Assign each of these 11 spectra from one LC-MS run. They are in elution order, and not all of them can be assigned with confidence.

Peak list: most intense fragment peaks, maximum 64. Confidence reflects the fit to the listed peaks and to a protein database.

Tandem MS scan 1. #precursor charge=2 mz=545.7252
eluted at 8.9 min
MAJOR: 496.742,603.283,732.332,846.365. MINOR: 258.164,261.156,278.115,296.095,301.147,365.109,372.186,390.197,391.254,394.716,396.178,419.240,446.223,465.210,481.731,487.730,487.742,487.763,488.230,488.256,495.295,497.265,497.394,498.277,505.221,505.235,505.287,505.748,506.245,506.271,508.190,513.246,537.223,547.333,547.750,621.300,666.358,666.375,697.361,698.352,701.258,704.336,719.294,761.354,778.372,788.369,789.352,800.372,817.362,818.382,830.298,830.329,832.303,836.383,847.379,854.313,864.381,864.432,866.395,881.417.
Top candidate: RVYS[+79.9663]DEGGK
Confidence in the match: confident
Not ruled out: -
Modifications: phosphorylation on S4
Calculated mass: 1089.4492 Da
Protein: VPS9 domain-containing protein 1 (VPS9D1, Q9Y2B5)
Residues: 113-121
Order taken from the database: R1-Y3, G7-K9
Peak assignments:
261.16: y(3)
390.20: y(4)
505.22: y(5)
419.24: b(3)
701.26: b(5)
830.30: b(6)
372.19: y(4)-H2O
836.38: y(8)-H3PO4
488.26: b(4)-H3PO4
603.28: b(5)-H3PO4
732.33: b(6)-H3PO4
789.35: b(7)-H3PO4
846.37: b(8)-H3PO4
496.74: precursor-H3PO4^2+
537.22: precursor-NH3^2+

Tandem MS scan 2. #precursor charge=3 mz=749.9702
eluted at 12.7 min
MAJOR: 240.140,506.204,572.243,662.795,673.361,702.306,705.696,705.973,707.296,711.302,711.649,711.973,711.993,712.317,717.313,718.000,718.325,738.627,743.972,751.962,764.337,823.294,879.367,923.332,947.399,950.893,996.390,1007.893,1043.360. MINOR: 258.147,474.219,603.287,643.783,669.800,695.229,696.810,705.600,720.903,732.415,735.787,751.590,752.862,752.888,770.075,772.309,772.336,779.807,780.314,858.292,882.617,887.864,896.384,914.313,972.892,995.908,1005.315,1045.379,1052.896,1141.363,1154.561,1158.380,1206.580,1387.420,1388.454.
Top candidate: EKTDDTS[+79.9663]GEDNDEKEAVASK
Confidence in the match: likely
Not ruled out: EKTDDT[+79.9663]SGEDNDEKEAVASK [unlikely]
Too few site-determining ions to place the modification firmly.
Protein: Nuclear receptor corepressor 2 (NCOR2, Q9Y618)
Residues: 548-567
Peak assignments for the leading candidate:
732.42: y(7)
603.29: y(11)^2+
779.81: y(14)^2+
887.86: y(16)^2+
995.91: y(18)^2+
258.15: b(2)
474.22: b(4)
914.31: b(8)
1043.36: b(9)
1158.38: b(10)
1007.89: b(18)^2+
896.38: y(17)-H3PO4^2+
1141.36: b(10)-NH3
717.31: precursor-H3PO4^3+
743.97: precursor-H2O^3+
780.31: y(14)^2+ 13C

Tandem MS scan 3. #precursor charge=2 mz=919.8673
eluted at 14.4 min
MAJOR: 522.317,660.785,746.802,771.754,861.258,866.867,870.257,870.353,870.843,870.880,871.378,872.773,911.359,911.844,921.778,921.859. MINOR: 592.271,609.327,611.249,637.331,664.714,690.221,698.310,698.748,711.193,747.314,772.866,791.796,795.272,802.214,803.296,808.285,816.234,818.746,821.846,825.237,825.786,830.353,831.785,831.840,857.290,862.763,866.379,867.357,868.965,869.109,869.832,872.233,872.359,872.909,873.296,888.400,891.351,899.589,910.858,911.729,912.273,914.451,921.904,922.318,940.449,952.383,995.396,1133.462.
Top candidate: GSSDGRGS[+79.9663]DSESDLPHR
Confidence in the match: possible
Not ruled out: GSS[+79.9663]DGRGSDSESDLPHR [unlikely]; GS[+79.9663]SDGRGSDSESDLPHR [unlikely]; GSSDGRGSDS[+79.9663]ESDLPHR [unlikely]
Too few site-determining ions to place the modification firmly.
Protein: LIM and calponin homology domains-containing protein 1 (LIMCH1, Q9UPQ0)
Residues: 224-240
Peak assignments for the leading candidate:
522.32: y(4)
637.33: y(5)
940.45: y(8)
746.80: y(13)^2+
891.35: y(16)^2+
870.88: precursor-H3PO4^2+
910.86: precursor-H2O^2+
911.36: precursor-NH3^2+
871.38: precursor-H3PO4^2+ 13C

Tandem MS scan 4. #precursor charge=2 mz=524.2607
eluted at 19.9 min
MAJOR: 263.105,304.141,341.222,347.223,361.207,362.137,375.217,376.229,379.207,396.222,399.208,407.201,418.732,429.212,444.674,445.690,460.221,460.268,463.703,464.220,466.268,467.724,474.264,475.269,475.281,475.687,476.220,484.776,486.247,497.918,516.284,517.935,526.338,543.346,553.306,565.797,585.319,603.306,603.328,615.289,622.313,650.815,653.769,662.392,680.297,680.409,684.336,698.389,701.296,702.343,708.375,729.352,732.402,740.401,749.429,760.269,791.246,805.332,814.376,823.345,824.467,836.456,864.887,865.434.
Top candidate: LSS[+79.9663]HPVLSK
Confidence in the match: probable
Not ruled out: LS[+79.9663]SHPVLSK [unlikely]
Too few site-determining ions to place the modification firmly.
Modifications: phosphorylation on S3
Calculated mass: 1046.5162 Da
Protein: Sorting nexin-5 (SNX5, Q9Y5X3)
Residues: 150-158
Order taken from the database: S2-S3, P5-V6, S8-K9
Peak assignments for the leading candidate:
347.22: y(3)
543.35: y(5)
680.41: y(6)
467.72: y(8)^2+
701.30: b(6)
814.38: b(7)
662.39: y(6)-H2O
749.43: y(7)-H3PO4
375.22: y(7)-H3PO4^2+
836.46: y(8)-H3PO4
418.73: y(8)-H3PO4^2+
407.20: b(4)-H3PO4
603.33: b(6)-H3PO4
475.28: precursor-H3PO4^2+

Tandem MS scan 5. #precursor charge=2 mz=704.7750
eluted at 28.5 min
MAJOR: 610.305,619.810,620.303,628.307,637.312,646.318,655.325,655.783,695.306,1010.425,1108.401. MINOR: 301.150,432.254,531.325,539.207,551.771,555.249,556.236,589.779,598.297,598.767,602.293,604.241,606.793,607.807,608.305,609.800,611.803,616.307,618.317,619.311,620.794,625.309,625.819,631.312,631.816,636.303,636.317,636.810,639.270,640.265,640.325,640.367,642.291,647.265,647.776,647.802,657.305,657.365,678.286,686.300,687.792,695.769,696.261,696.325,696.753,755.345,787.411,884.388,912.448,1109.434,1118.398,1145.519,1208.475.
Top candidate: NSVGS[+79.9663]EGS[+79.9663]VGSIR
Confidence in the match: confident
Not ruled out: -
Modifications: phosphorylation on S5 and phosphorylation on S8
Calculated mass: 1407.5433 Da
Protein: Caskin-2 (CASKIN2, Q8WXE0)
Residues: 402-414
Order taken from the database: N1-S2, G4-S5, G7-S8, G10-R13
Peak assignments:
432.25: y(4)
531.33: y(5)
755.35: y(7)
884.39: y(8)
1108.40: y(10)
604.24: y(11)^2+
301.15: b(3)
657.37: y(7)-H3PO4
1010.43: y(10)-H3PO4
555.25: y(11)-H3PO4^2+
598.77: y(12)-H3PO4^2+
556.24: b(6)-H3PO4
655.78: precursor-H3PO4^2+
695.77: precursor-H2O^2+
696.26: precursor-NH3^2+

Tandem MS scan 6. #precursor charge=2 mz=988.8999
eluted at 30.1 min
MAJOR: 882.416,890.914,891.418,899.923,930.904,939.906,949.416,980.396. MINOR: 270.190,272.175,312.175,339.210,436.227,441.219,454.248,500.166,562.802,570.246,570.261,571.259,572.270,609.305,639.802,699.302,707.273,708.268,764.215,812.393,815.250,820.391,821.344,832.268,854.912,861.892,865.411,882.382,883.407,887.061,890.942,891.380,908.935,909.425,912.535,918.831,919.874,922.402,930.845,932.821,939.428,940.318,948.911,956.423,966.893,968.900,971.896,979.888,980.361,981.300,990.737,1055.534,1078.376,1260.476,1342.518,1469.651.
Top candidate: RLS[+79.9663]NSS[+79.9663]LC[+57.0215]SIEEEHR
Confidence in the match: possible
Not ruled out: RLS[+79.9663]NS[+79.9663]SLC[+57.0215]SIEEEHR [unlikely]; RLSNS[+79.9663]S[+79.9663]LC[+57.0215]SIEEEHR [unlikely]
Too few site-determining ions to place the modification firmly.
Protein: Ral GTPase-activating protein subunit alpha-2 (RALGAPA2, Q2PPJ7)
Residues: 371-385
Peak assignments for the leading candidate:
312.18: y(2)
441.22: y(3)
570.26: y(4)
699.30: y(5)
812.39: y(6)
270.19: b(2)
1078.38: b(8)
882.38: y(7)-NH3
339.21: b(3)-H3PO4
1260.48: b(10)-H2O
939.91: precursor-H3PO4^2+
979.89: precursor-H2O^2+

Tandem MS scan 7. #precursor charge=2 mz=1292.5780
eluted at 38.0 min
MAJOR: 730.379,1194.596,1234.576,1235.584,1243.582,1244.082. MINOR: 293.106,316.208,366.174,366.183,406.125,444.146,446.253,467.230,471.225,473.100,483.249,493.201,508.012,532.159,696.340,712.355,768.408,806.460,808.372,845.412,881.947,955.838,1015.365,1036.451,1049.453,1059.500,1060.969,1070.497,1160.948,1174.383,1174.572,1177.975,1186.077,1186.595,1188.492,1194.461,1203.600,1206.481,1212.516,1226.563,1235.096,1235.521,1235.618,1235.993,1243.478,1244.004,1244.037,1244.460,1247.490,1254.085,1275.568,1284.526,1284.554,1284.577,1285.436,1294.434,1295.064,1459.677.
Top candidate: HLDVDLDRQS[+79.9663]LSS[+79.9663]IDKNPSER
Confidence in the match: possible
Not ruled out: HLDVDLDRQS[+79.9663]LS[+79.9663]SIDKNPSER [unlikely]; HLDVDLDRQSLS[+79.9663]S[+79.9663]IDKNPSER [unlikely]
Too few site-determining ions to place the modification firmly.
Protein: Brefeldin A-inhibited guanine nucleotide-exchange protein 2 (ARFGEF2, Q9Y6D5)
Residues: 1502-1522
Peak assignments for the leading candidate:
730.38: y(6)
845.41: y(7)
1212.52: y(10)
366.17: b(3)
808.37: b(7)
1459.68: b(12)
471.23: y(4)-NH3
712.36: y(6)-H2O
1243.58: precursor-H3PO4^2+
1244.08: precursor-H3PO4^2+ 13C

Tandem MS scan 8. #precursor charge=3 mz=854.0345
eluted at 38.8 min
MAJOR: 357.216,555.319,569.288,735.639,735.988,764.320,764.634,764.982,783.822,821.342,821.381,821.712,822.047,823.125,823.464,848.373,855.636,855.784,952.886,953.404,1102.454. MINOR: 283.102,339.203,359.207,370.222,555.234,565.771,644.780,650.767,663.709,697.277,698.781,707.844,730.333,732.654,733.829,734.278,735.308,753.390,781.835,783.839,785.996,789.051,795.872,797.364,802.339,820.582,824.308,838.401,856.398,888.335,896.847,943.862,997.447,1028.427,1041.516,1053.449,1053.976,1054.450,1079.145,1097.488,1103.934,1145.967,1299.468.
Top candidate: VGLSPDSPAGDRNSVGS[+79.9663]EGS[+79.9663]VGSIR
Confidence in the match: possible
Not ruled out: VGLSPDSPAGDRNS[+79.9663]VGSEGS[+79.9663]VGSIR [unlikely]; VGLSPDSPAGDRNSVGS[+79.9663]EGSVGS[+79.9663]IR [unlikely]; VGLSPDSPAGDRNSVGSEGS[+79.9663]VGS[+79.9663]IR [unlikely]
Too few site-determining ions to place the modification firmly.
Peak assignments for the leading candidate:
952.89: y(18)^2+
1102.45: y(21)^2+
1145.97: y(22)^2+
764.32: y(22)^3+
357.22: b(4)
569.29: b(6)
753.39: b(8)
953.40: y(9)-H3PO4
733.83: y(14)-H3PO4^2+
1053.45: y(21)-H3PO4^2+
339.20: b(4)-H2O
821.38: precursor-H3PO4^3+
848.37: precursor-NH3^3+
821.71: precursor-H3PO4^3+ 13C
822.05: precursor-H3PO4^3+ 13C2

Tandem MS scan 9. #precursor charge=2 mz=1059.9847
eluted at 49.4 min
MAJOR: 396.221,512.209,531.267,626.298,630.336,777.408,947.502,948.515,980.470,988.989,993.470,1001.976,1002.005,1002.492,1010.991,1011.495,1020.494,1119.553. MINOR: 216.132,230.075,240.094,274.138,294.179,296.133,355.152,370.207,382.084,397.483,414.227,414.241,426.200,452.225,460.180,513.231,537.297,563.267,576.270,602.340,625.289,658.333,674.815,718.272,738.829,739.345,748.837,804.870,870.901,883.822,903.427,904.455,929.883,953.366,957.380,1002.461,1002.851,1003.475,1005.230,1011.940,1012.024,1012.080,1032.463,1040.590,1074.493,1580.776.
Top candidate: RYPNVFGIGDC[+57.0215]TNLPTS[+79.9663]K
Confidence in the match: probable
Not ruled out: -
Modifications: carbamidomethylation on C11 and phosphorylation on S17
Calculated mass: 2117.9605 Da
Protein: Sulfide:quinone oxidoreductase, mitochondrial (SQOR, Q9Y6N5)
Residues: 327-344
Order taken from the database: R1-N4, G7-I8, G9-D10, C11-T12, P15-T16, S17-K18
Peak assignments:
512.21: y(4)
625.29: y(5)
739.35: y(6)
531.27: b(4)
630.34: b(5)
777.41: b(6)
947.50: b(8)
1119.55: b(10)
903.43: b(16)^2+
216.13: y(2)-H3PO4
414.24: y(4)-H3PO4
1074.49: y(10)-H3PO4
738.83: b(13)-H2O^2+
602.34: a(5)
1010.99: precursor-H3PO4^2+
1011.50: precursor-H3PO4^2+ 13C

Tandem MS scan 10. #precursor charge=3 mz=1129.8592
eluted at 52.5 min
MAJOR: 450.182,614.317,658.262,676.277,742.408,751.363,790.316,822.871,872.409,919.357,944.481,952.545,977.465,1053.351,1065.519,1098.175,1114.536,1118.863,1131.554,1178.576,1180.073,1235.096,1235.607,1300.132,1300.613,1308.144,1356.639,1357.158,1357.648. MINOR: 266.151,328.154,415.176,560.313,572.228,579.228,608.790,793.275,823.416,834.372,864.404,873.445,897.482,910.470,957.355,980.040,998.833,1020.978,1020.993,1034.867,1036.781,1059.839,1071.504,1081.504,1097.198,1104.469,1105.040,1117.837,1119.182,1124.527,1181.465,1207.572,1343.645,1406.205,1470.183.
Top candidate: KSPSDVKPLPS[+79.9663]PDTDVPLSSVEIENPETSDQ
Confidence in the match: likely
Not ruled out: KSPSDVKPLPSPDT[+79.9663]DVPLSSVEIENPETSDQ [unlikely]
Too few site-determining ions to place the modification firmly.
Protein: Glycophorin-A (GYPA, P02724)
Residues: 120-150
Peak assignments for the leading candidate:
450.18: y(4)
579.23: y(5)
676.28: y(6)
790.32: y(7)
919.36: y(8)
614.32: b(6)
742.41: b(7)
952.55: b(9)
608.79: b(11)^2+
822.87: b(15)^2+
872.41: b(16)^2+
977.47: b(18)^2+
1020.99: b(19)^2+
1178.58: b(22)^2+
1235.10: b(23)^2+
1356.64: b(25)^2+
658.26: y(6)-H2O
823.42: b(16)-H3PO4^2+
1105.04: b(21)-H2O^2+
1097.20: precursor-H3PO4^3+
1235.61: b(23)^2+ 13C

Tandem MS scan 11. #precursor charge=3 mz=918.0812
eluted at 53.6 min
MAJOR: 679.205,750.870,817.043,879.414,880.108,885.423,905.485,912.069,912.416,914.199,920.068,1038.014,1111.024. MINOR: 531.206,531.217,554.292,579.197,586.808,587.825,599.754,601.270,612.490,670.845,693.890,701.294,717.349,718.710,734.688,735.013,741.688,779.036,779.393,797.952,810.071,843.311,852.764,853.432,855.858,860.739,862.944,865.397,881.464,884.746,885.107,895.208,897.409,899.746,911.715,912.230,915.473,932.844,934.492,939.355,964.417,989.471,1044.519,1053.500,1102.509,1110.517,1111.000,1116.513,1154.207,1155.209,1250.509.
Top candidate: TGS[+79.9663]DHTNPTS[+79.9663]PLLVKPSDLLEENK
Confidence in the match: unlikely
Not ruled out: T[+79.9663]GSDHTNPTS[+79.9663]PLLVKPSDLLEENK [unlikely]; TGSDHT[+79.9663]NPTS[+79.9663]PLLVKPSDLLEENK [unlikely]
Too few site-determining ions to place the modification firmly.
Peak assignments for the leading candidate:
1044.52: y(9)
586.81: y(10)^2+
797.95: y(14)^2+
865.40: y(22)^3+
679.21: b(6)
885.42: precursor-H3PO4^3+
912.42: precursor-NH3^3+

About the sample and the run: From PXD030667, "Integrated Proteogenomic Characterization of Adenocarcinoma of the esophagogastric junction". Sample organism: Homo sapiens. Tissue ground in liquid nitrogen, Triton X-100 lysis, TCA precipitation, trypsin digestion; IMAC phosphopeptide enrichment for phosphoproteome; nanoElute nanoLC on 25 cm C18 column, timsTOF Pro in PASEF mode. The digestion used trypsin.